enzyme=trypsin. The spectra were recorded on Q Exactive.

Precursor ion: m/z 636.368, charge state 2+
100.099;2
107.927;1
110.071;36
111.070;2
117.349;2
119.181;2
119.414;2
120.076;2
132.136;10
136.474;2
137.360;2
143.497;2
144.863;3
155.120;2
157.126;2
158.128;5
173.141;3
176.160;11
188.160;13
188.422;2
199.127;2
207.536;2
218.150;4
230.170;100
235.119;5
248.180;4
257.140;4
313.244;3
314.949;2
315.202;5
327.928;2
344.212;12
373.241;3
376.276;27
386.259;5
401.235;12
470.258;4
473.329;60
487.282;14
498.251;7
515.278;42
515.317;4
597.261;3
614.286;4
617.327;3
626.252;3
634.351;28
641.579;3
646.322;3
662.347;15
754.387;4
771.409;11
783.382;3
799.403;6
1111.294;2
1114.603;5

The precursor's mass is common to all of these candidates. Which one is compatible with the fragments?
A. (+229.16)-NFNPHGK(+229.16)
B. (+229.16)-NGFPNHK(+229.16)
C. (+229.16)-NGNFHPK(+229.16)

Select C ((+229.16)-NGNFHPK(+229.16)). Totals of matched b and y ions: 2 for A, 3 for B and 7 for C.

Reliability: 0.99
Peak identities: 230.17 [intact tag], 473.33 [y2], 515.28 [b3], 110.07 [Imm-H], 634.35 [a4], 376.28 [y1], 662.35 [b4], 487.28 [a3], 401.24 [b2], 344.21 [b1], 771.41 [a5], 498.25 [b3-NH3], 799.40 [b5], 235.12 [int. HP], 373.24 [a2]